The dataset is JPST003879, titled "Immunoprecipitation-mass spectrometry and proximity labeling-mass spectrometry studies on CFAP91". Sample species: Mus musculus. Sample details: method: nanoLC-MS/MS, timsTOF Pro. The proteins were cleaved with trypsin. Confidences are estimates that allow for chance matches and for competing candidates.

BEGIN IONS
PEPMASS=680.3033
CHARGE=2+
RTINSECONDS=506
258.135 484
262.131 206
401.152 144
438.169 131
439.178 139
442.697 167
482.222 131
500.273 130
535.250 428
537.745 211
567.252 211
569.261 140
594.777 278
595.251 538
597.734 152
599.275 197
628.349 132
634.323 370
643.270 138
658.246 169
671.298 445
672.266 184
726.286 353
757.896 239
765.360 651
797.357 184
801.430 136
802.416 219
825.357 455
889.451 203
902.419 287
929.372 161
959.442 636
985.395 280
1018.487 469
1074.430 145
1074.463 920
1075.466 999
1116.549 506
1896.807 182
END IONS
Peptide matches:
  [+57.0215]-DIDGHMVC[+57.0215]LDK [toss-up, 60%]
  D[+57.0215]IDGHMVC[+57.0215]LDK [long shot, 10%]
  other [long shot, 30%]
The peaks do not settle the modification site.
Measured neutral mass: 1358.592 Da
Peak assignments (best match):
y4 535.25
y9++ 537.75
a5 567.25
b5 595.25
y5 634.32
precursor-H2O++ 671.30
b6 726.29
y6 765.36
a7 797.36
b7 825.36
y7 902.42
y8 959.44
b8 985.40
y9 1074.46
y9 iso1 1075.47